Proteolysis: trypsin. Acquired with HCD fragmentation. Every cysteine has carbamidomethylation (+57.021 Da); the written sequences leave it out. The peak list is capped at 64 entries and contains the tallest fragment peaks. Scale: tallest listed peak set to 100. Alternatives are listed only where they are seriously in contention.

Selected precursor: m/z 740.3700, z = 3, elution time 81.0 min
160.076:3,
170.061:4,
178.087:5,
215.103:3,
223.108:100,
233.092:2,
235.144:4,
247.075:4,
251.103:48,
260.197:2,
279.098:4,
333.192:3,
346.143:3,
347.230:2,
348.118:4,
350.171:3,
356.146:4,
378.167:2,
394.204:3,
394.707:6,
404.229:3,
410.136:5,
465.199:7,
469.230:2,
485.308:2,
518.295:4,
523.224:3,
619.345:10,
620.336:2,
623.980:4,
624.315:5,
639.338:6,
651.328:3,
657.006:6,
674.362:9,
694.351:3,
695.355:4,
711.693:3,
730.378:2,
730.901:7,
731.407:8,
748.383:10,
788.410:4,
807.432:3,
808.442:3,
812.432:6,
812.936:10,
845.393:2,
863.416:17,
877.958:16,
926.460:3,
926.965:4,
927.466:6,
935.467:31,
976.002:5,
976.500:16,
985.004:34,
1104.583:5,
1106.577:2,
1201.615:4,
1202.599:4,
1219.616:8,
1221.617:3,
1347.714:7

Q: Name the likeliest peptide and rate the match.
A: SYVDMYLKDKLDETGNSLK 99%

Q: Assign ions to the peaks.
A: 223.108 [a2], 251.103 [b2], 985.004 [y17++], 935.467 [y16++], 863.416 [y8], 976.500 [y9], 877.958 [y15++], 619.345 [y6], 748.383 [y7], 812.936 [y14++ 13C], 674.362 [y12++], 1219.616 [y11], 731.407 [y13++ 13C], 730.901 [y13++], 465.199 [b4], 1347.714 [y12], 812.432 [y14++], 657.006 [y17+++], 927.466 [y16-NH3++ 13C], 410.136 [internal-DMY], 976.002 [y17-H2O++], 1104.583 [y10], 624.315 [y16+++ 13C], 926.965 [y16-NH3++], 247.075 [internal-DM], 518.295 [y5], 1202.599 [y11-NH3], 623.980 [y16+++], 1201.615 [y11-H2O], 926.460 [y16-H2O++], 346.143 [internal-VDM], 215.103 [internal-VD], 350.171 [b3], 523.224 [internal-DMYL], 845.393 [y8-H2O], 260.197 [y2], 378.167 [internal-YVD], 233.092 [b2-H2O], 485.308 [internal-LKDK], 347.230 [y3], 730.378 [y7-H2O]